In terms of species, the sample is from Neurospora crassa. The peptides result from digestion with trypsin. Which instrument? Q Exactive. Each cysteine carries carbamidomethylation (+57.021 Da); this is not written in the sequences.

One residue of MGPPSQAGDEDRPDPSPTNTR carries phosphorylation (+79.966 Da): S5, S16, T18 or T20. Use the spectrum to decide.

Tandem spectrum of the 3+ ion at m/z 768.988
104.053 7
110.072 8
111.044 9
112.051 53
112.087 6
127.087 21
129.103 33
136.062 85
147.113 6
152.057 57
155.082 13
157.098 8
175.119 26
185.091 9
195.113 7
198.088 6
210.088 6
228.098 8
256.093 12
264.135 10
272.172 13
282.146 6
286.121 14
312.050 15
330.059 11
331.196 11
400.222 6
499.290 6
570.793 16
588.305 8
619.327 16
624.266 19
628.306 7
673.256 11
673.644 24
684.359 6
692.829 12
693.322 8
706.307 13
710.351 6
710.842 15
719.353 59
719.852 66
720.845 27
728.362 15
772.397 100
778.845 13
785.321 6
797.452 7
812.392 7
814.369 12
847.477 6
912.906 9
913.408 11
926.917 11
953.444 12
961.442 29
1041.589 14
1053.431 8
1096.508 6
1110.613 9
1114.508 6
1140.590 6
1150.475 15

The answer is S5, corresponding to MGPPS(+79.97)QAGDEDRPDPSPTNTR. The observation of y10++ at 570.793, y7 at 772.397 and y14++ at 778.845 is consistent with S5 and inconsistent with S16. Judged by y10++ at 570.793, y7 at 772.397 and y14++ at 778.845, the fit is to S5 and not to T18. It is S5, and not T20, that fits y10++ at 570.793, y7 at 772.397 and y14++ at 778.845.

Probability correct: 99%
Peak labels: 104.053 -> immonium M | 112.087 -> immonium R-NH3 | 175.119 -> y1 | 264.135 -> PSP-H2O internal | 282.146 -> PSP internal | 286.121 -> b3 | 570.793 -> y10++ | 588.305 -> y5 | 628.306 -> y11++ | 692.829 -> y12++ | 706.307 -> y19+++ | 772.397 -> y7 | 778.845 -> y14++ | 814.369 -> y15++ | 912.906 -> y17-H3PO4++ | 913.408 -> y17-H3PO4++ M+1 | 961.442 -> y18-H3PO4++ | 1140.590 -> y10